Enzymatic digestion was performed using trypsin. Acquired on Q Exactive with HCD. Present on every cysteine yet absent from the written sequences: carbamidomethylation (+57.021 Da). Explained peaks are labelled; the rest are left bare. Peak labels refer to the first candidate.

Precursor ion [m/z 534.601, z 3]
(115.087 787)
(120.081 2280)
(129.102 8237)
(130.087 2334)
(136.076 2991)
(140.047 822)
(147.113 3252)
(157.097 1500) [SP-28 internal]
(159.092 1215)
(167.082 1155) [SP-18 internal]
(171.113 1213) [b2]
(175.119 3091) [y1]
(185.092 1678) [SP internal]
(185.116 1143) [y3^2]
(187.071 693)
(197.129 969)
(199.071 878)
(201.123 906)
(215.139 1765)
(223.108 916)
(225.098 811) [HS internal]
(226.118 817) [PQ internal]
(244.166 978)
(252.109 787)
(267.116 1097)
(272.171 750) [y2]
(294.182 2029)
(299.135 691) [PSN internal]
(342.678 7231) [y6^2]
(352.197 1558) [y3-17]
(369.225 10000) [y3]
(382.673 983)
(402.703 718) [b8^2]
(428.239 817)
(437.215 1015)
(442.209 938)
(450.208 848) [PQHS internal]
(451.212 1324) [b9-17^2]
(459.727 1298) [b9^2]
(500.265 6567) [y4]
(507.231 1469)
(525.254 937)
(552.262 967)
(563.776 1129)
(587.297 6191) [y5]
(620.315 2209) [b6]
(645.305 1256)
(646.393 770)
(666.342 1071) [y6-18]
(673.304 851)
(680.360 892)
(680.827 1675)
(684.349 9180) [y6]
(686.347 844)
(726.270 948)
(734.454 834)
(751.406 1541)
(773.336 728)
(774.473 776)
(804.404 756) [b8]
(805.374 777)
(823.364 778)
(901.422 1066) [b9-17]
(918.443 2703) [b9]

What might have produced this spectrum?
LGPQHSPSNPSMPPR, probability 0.99